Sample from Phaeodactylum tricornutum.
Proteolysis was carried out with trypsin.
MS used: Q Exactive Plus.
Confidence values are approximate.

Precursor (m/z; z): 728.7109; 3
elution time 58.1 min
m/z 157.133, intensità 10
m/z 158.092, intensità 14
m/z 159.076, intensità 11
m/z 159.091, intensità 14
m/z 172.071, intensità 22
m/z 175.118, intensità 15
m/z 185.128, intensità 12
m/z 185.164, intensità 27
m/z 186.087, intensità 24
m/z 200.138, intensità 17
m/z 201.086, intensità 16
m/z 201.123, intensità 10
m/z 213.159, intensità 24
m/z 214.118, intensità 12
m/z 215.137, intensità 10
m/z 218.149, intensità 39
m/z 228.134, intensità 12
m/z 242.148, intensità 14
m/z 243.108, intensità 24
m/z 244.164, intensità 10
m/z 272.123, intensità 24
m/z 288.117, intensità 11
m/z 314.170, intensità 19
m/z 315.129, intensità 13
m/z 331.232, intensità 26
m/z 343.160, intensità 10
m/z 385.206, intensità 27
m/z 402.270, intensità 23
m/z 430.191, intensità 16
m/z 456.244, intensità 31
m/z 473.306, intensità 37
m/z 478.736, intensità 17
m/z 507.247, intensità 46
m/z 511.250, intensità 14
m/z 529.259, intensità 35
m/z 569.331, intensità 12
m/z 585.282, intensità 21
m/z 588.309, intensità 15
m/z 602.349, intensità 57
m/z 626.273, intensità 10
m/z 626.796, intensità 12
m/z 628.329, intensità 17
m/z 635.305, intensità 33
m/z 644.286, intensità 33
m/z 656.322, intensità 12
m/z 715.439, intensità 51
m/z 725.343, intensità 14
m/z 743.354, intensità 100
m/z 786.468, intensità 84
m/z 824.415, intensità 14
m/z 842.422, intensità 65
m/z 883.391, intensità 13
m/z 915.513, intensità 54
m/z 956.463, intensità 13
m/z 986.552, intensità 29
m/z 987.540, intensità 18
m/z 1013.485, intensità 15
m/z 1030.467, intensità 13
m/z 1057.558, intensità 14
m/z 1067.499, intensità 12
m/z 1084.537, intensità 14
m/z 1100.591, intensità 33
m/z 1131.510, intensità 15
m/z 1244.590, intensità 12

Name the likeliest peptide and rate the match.
N[Deamidated]GEKVDVVNGANAEAIEAAIAK 0.95

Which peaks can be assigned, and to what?
743.35: b7
786.47: y8
842.42: b8
602.35: y6
915.51: y9
715.44: y7
507.25: b10²⁺
218.15: y2
473.31: y5
529.26: b5
635.31: b13²⁺
1100.59: y11
644.29: b6
986.55: y10
385.21: internal AEAI
331.23: y3
272.12: internal AEA
186.09: internal AN
243.11: internal NGA
402.27: y4
172.07: internal NG
314.17: internal VDV
478.74: b9²⁺
200.14: y2-H2O
201.09: internal AE
430.19: b4
1013.49: b10
511.25: b5-H2O
158.09: internal AN-CO
725.34: b7-H2O
824.42: b8-H2O
956.46: b9
315.13: internal NAE
626.80: b13-NH3²⁺
214.12: internal VN
185.13: internal AI
1067.50: b11-NH3
626.27: b6-H2O
157.13: internal AI-CO
201.12: y2-NH3

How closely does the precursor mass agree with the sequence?
Theoretical m/z 728.7096; mass error +1.8 ppm.

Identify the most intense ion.
That's b7 at m/z 743.354, in other words the first 7 residues (NGEKVDV), charge 1+.

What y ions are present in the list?
y2, y3, y4, y5, y6, y7, y8, y9, y10 and y11.